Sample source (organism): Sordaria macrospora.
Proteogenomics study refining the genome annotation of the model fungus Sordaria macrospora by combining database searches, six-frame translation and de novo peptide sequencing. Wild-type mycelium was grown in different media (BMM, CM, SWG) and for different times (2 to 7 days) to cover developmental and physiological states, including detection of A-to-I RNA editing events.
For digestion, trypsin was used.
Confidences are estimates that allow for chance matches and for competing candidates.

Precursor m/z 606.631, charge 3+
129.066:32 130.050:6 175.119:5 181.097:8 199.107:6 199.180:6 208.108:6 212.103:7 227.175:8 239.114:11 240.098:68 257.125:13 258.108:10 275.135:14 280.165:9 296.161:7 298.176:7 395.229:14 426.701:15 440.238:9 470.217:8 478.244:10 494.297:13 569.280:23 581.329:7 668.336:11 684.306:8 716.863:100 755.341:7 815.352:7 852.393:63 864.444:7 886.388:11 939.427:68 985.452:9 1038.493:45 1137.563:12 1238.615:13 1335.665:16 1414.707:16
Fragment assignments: b1 at 130.050, y1 at 175.119, int(PT-H2O) at 181.097, int(PT) at 199.107, b2-H2O at 240.098, int(QQ) at 257.125, b2 at 258.108, int(PTV-H2O) at 280.165, int(PPT) at 296.161, int(PTV) at 298.176, int(PPTV) at 395.229, y7++ at 426.701, y3 at 440.238, y8++ at 470.217, y13+++ at 478.244, int(PPTVV) at 494.297, y4 at 569.280, int(PPTVVS) at 581.329, y12++ at 668.336, y5 at 684.306, y13++ at 716.863, y6 at 755.341, y7 at 852.393, y8 at 939.427, y9 at 1038.493, y10 at 1137.563, y11 at 1238.615, y12 at 1335.665, y13-H2O at 1414.707
Best candidate: (ac)-SQQPPTVVSPADEHQR
Confidence: confident, 99%
PTMs: acetylation on the N-terminus
Molecular formula: C76H120N24O28
Calculated monoisotopic mass: 1816.8704 Da
Share of listed intensity explained: 84%
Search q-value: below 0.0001
Species: Sordaria macrospora
Residues whose order the peaks leave open: H14-Q15